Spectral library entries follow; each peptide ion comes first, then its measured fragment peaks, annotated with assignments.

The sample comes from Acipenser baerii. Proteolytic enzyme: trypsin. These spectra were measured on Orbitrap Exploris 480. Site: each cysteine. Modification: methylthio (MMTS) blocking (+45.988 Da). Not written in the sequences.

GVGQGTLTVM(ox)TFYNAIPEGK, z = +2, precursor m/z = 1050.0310
110.0708/6.73
120.0802/7.75 <imm(F)>
129.0990/21.25
147.1109/5.69 <y1>
157.1002/7.83 <b2>
159.0911/4.85
169.0982/4.46
175.1162/7.43
186.1021/8.97
199.1157/5.47
204.1311/22.51 <y2>
227.1078/6.99
244.1432/4.66
271.1426/6.43
284.1301/5.12
315.1666/4.65 <y3-H2O>
412.2203/7.53 <y4-H2O>
430.2301/100.00 <y4>
482.2342/5.23 <b6-H2O>
543.3077/8.98 <y5>
595.3179/7.40 <b7-H2O>
614.3531/4.87 <y6>
694.3430/5.14
696.3752/4.61 <b8-H2O>
728.3984/5.06 <y7>
795.4441/4.43 <b9-H2O>
891.4578/6.57 <y8>
944.4202/5.64
1031.5610/5.51
1038.5166/5.65 <y9>
1057.5082/4.55
1139.5686/6.67 <y10>
1222.6135/6.44 <y11-CH4SO>
1286.6135/10.79 <y11>
1321.6726/4.84 <y12-CH4SO>
1385.6772/6.47 <y12>
1422.7222/6.96 <y13-CH4SO>
1486.7261/11.00 <y13>
1599.7987/4.56 <y14>
2080.9883/5.47
ID confidence: 99%